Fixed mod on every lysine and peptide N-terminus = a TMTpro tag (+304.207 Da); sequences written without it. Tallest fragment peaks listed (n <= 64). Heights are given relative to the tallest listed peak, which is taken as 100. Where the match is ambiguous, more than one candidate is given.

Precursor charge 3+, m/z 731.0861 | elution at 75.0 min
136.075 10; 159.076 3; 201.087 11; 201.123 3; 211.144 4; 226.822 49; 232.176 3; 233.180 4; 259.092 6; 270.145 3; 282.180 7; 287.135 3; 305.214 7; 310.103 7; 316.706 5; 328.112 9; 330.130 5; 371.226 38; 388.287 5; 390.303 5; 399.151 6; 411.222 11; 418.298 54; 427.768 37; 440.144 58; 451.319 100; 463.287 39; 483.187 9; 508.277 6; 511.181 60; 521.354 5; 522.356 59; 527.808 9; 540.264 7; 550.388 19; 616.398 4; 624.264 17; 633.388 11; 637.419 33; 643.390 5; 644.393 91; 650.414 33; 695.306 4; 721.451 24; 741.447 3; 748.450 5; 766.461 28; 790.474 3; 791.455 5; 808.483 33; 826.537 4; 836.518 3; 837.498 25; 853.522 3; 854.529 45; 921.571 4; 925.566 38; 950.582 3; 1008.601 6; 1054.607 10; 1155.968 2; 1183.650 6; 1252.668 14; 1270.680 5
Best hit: LPEPLAEESLSAQAK
Assignment confidence: firm
Mods: only the fixed ones; Cleavages seen: 13 of 14; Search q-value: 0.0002; Observed mass: 2190.236 Da
Fragment annotation:
y1 451.319
y2 522.356
y3 650.414
y4 721.451
y5 808.483
y6 921.571
y7 1008.601
b1 418.298
b3 644.393
b4 741.447
b5 854.529
b6 925.566
b7 1054.607
b8 1183.650
b9 1270.680
y3-NH3 633.388
y5-H2O 790.474
y5-NH3 791.455
b5-H2O 836.518
b9-H2O 1252.668
a1 390.303
a3 616.398
a5 826.537
internal SA 159.076
internal AE 201.087
internal SL 201.123
internal PL 211.144
internal EE 259.092
internal PLA 282.180
internal SAQ 287.135
internal AEE 330.130
internal EPLA 411.222
internal PEPLA 508.277
internal PLAEE 540.264
tag ion 305.214

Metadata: Protease for the digest: trypsin. Tandem mass spectra were obtained on Orbitrap Fusion Lumos.